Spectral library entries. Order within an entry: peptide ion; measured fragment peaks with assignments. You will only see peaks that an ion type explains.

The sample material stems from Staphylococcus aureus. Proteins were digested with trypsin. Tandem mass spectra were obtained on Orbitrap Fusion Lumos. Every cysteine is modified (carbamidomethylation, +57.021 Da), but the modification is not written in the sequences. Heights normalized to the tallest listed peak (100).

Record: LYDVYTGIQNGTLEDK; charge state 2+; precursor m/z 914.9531
1552.754 <19> = y14; 1338.657 <69> = y12; 1175.590 <87> = y11; 1074.538 <63> = y10; 904.443 <25> = y8; 887.414 <34> = y8-17; 776.378 <28> = y7; 758.361 <9> = y7-18
662.335 <19> = y6; 504.267 <13> = y4; 392.181 <100> = b3; 391.182 <9> = y3; 378.167 <18> = int YDV; 373.171 <10> = y3-18; 277.154 <28> = b2; 262.140 <13> = y2
249.160 <48> = a2; 136.075 <28> = Y immonium
Chance of being right: 99%

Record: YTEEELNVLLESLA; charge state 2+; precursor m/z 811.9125
1091.524 <53> = b9; 1074.493 <16> = b9-17; 978.444 <100> = b8; 961.414 <27> = b8-17; 960.433 <18> = b8-18; 879.374 <43> = b7; 862.354 <8> = b7-17; 765.330 <16> = b6
652.249 <8> = b5; 523.203 <7> = b4; 489.183 <7> = int TEEE; 456.246 <7> = int ELNV; 440.285 <6> = int LNVL; 376.151 <5> = b3-18; 330.165 <10> = int LES; 327.203 <11> = int LNV
312.155 <36> = int LES-18; 290.171 <5> = y3; 265.119 <8> = b2; 259.093 <5> = int EE; 247.107 <7> = b2-18; 243.133 <13> = int EL; 237.123 <10> = a2; 227.175 <11> = int LL
214.117 <5> = int NV; 203.138 <14> = y2; 201.123 <24> = int SL; 199.180 <6> = int LL-28; 173.128 <23> = int SL-28; 136.075 <13> = Y immonium
Chance of being right: 99%

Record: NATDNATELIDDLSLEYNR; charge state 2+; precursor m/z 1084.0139
1880.911 <7> = y16; 1862.867 <10> = y16-18; 1765.870 <19> = y15; 1651.820 <42> = y14; 1633.785 <8> = y14-18; 1580.780 <100> = y13; 1479.733 <69> = y12; 1461.718 <21> = y12-18
1350.690 <86> = y11; 1237.607 <95> = y10; 1124.521 <95> = y9; 1107.503 <6> = y9-17; 1009.498 <41> = y8; 930.415 <5> = b9; 894.466 <57> = y7; 799.316 <5> = b8-18
781.385 <23> = y6; 694.350 <7> = y5; 587.242 <11> = b6; 581.271 <11> = y4; 570.218 <10> = b6-17; 516.199 <4> = b5; 499.178 <9> = b5-17; 452.226 <17> = y3
402.163 <7> = b4; 384.151 <7> = b4-18; 331.126 <4> = int TDN; 330.166 <4> = int SLE; 289.163 <4> = y2; 287.134 <4> = b3; 272.135 <4> = y2-17; 270.105 <5> = b3-17
269.124 <5> = b3-18; 186.087 <12> = b2; 175.118 <8> = y1; 158.092 <9> = a2; 136.075 <10> = Y immonium
Chance of being right: 99%

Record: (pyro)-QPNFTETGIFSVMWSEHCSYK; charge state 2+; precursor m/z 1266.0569
1560.663 <82> = y12; 1413.590 <54> = y11; 1227.497 <92> = y9; 1096.451 <55> = y8; 910.373 <76> = y7; 840.356 <41> = b8-18; 783.327 <18> = b7-18; 694.299 <59> = y5
571.249 <54> = b5; 553.240 <69> = b5-18; 470.203 <49> = b4; 442.208 <39> = a4; 323.134 <100> = b3
Chance of being right: 99%